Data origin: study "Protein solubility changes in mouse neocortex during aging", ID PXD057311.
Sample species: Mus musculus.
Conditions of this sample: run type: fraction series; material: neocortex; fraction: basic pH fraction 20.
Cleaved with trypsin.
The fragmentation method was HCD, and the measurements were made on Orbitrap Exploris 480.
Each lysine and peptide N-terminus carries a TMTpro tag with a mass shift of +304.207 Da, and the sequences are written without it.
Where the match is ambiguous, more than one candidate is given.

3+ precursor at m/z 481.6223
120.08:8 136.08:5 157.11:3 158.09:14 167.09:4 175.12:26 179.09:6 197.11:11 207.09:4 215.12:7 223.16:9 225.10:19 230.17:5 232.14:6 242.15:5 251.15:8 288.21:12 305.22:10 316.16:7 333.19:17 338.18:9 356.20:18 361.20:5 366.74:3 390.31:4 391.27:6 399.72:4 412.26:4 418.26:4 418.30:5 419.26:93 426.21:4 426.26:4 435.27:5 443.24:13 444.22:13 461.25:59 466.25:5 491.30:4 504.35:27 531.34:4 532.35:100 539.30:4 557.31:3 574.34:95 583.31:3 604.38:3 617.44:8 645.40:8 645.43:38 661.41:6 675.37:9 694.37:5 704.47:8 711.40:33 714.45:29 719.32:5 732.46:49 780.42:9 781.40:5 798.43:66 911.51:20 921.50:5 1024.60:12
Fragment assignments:
y1 +R: 175.12
y2 +G: 232.14
y3 +T: 333.19
y4 +Q: 461.25
y5 +L: 574.34
y6 +H: 711.40
y6(2+): 356.20
y7 +S: 798.43
y7(2+): 399.72
y8 +L: 911.51
y9 +L: 1024.60
b1 +N: 419.26
b2 +L: 532.35
b3 +L: 645.43
b4 +S: 732.46
b5(2+) +H: 435.27
y1-H2O: 157.11
y1-NH3: 158.09
y2-NH3: 215.12
y3-NH3: 316.16
y4-H2O: 443.24
y4-NH3: 444.22
y5-NH3: 557.31
y6-NH3: 694.37
y7-H2O: 780.42
y7-NH3: 781.40
b4-H2O: 714.45
b5-H2O(2+): 426.26
a1: 391.27
a2: 504.35
a3: 617.44
a4: 704.47
int(SH-CO): 197.11
int(SH-H2O): 207.09
int(HL-CO): 223.16
int(SH): 225.10
int(LQ): 242.15
int(HL): 251.15
int(LSH): 338.18
int(SHLQ): 466.25
tag ion: 305.22
Peptide matches:
1) NLLSHLQTGR, probability 99%
PTMs: only the fixed ones; Calculated monoisotopic mass: 1441.8326 Da; Precursor mass error: +8.6 ppm; Bonds covered: 9 of 9; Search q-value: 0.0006; Protein's organism: Mus musculus; Neutral mass: 1441.845 Da